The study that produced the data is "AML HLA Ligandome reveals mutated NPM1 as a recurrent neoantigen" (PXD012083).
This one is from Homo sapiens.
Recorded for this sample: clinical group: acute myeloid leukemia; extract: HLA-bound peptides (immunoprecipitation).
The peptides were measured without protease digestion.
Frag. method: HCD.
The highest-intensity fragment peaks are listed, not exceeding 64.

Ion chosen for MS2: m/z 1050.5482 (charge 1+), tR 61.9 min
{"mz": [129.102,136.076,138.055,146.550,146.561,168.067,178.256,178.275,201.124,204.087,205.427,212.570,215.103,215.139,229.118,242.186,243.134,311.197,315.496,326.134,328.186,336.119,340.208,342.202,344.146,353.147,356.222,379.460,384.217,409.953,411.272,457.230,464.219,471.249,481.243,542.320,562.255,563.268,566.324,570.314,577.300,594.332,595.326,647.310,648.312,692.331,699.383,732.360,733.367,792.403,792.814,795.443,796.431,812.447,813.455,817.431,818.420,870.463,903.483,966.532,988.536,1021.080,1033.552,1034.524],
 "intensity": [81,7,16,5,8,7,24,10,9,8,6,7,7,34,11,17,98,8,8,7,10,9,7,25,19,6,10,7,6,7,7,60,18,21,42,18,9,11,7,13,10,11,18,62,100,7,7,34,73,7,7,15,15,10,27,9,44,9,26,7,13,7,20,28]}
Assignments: 136.076: imm. Y | 215.139: a2+ | 243.134: b2+ | 326.134: int. EVD-H2O | 328.186: int. VDL | 342.202: b3+ | 344.146: int. EVD | 353.147: y3+ | 457.230: b4+ | 464.219: y4-NH3+ | 481.243: y4+ | 542.320: a5+ | 570.314: b5+ | 577.300: y5-NH3+ | 594.332: y5+ | 692.331: y6-NH3+ | 812.447: b7+
Matches:
* LEVDLKNGY (confidence 99%)
Modifications: none; Molecular formula: C47H75N11O16; Monoisotopic mass: 1049.5393 Da; Error: +1.5 ppm; Matched intensity: 31%; Bonds covered: 6 of 8; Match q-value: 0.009; Residues whose order the peaks leave open: L1-E2, G8-Y9